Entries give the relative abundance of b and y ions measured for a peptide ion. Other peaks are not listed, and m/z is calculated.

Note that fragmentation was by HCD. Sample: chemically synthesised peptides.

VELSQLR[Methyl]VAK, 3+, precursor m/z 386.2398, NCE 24
147.113 60 y1
218.150 40 y2
229.118 220 b2
317.218 10 y3
364.742 60 y6++
408.259 330 y7++
464.801 999 y8++
487.335 30 y4
529.322 619 y9++
600.419 70 y5
728.478 60 y6
815.510 150 y7
840.494 10 b7

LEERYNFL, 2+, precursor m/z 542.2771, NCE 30
132.102 330 y1
243.134 360 b2
279.170 350 y2
372.177 20 b3
393.213 10 y3
403.196 230 b6++
476.730 110 b7++
528.278 90 b4
691.341 100 b5
712.378 90 y5
805.384 999 b6
841.420 649 y6
952.452 460 b7
970.463 390 y7

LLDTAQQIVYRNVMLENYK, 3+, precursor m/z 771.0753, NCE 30
147.113 80 y1
227.175 280 b2
310.176 140 y2
342.202 120 b3
424.219 170 y3
443.250 40 b4
514.287 30 b5
553.262 140 y4
583.803 40 y9++
665.335 90 y10++
666.346 110 y5
714.869 130 y11++
771.411 280 y12++
797.386 110 y6
835.440 190 y13++
896.455 20 y7
899.469 320 y14++
934.988 270 y15++
985.512 350 y16++
1010.498 30 y8
1043.025 999 y17++
1099.567 160 y18++
1166.599 10 y9
1329.662 40 y10
1428.730 40 y11
1541.814 20 y12

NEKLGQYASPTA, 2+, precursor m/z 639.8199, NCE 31
191.103 130 y2
244.093 80 b2
288.155 999 y3
372.188 40 b3
375.187 210 y4
417.211 40 b7++
446.225 10 y5
452.730 30 b8++
485.272 90 b4
496.246 40 b9++
542.293 30 b5
544.772 20 b10++
595.296 20 b11++
609.288 20 y6
670.352 80 b6
833.415 50 b7
904.452 100 b8
991.484 240 b9
1035.547 50 y10

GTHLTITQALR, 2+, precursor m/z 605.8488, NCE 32
159.076 20 b2
175.119 100 y1
288.203 20 y2
296.135 559 b3
359.240 30 y3
409.219 150 b4
487.299 40 y4
510.267 90 b5
526.814 330 y9++
577.338 30 y10++
588.346 250 y5
623.351 20 b6
701.430 250 y6
802.478 999 y7
915.562 579 y8
923.495 30 b9
1052.621 30 y9

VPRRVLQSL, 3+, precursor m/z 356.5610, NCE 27
132.102 221 y1
219.134 104 y2
255.169 39 b4++
304.703 26 b5++
353.230 26 b3
361.245 234 b6++
425.275 960 b7++
460.277 454 y4
468.791 999 b8++
484.804 78 y8++

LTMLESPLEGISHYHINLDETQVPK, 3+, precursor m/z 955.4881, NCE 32
147.113 100 y1
215.139 375 b2
244.166 999 y2
343.234 125 y3
346.180 250 b3
471.293 50 y4
572.340 50 y5
701.383 50 y6
840.921 50 y14++
897.463 50 y15++
990.495 75 y17++
1043.537 100 y9
1082.541 50 b19++
1095.563 350 y19++
1139.079 350 y20++
1156.621 50 y10
1203.600 200 y21++
1260.142 125 y22++
1261.615 50 b22++
1293.680 150 y11
1325.663 75 y23++
1456.743 50 y12
1593.802 50 y13
1680.834 75 y14
1708.836 50 b15

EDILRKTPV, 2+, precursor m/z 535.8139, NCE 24
215.139 999 y2
245.077 80 b2
316.187 140 y3
358.161 50 b3
413.779 539 y7++
428.748 100 b7++
444.282 20 y4
471.293 110 y8++
477.274 130 b8++
600.383 60 y5
627.346 30 b5
713.467 100 y6
755.441 230 b6
826.551 40 y7
856.489 649 b7

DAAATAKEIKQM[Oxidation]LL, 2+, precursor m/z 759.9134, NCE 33
132.102 30 y1
187.071 659 b2
245.186 110 y2
258.108 999 b3
315.166 40 b7++
329.146 350 b4
392.221 90 y3
430.193 150 b5
501.230 90 b6
509.802 20 y8++
520.280 50 y4
545.320 20 y9++
564.306 90 b11++
595.844 60 y10++
629.325 50 b7
631.363 90 y11++
637.824 100 b12++
648.375 230 y5
666.881 50 y12++
694.366 70 b13++
702.400 40 y13++
758.368 220 b8
761.459 70 y6
871.452 180 b9
890.502 70 y7
999.547 40 b10
1018.597 100 y8
1089.634 60 y9
1127.605 40 b11
1190.681 60 y10
1261.718 30 y11

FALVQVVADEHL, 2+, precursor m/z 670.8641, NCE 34
219.113 999 b2
269.161 420 y2
332.197 669 b3
398.203 170 y3
431.265 80 b4
513.230 140 y4
559.324 30 b5
584.267 260 y5
658.392 20 b6
683.336 290 y6
782.404 230 y7
910.463 160 y8
1009.531 140 y9
1122.615 40 y10
1193.652 10 y11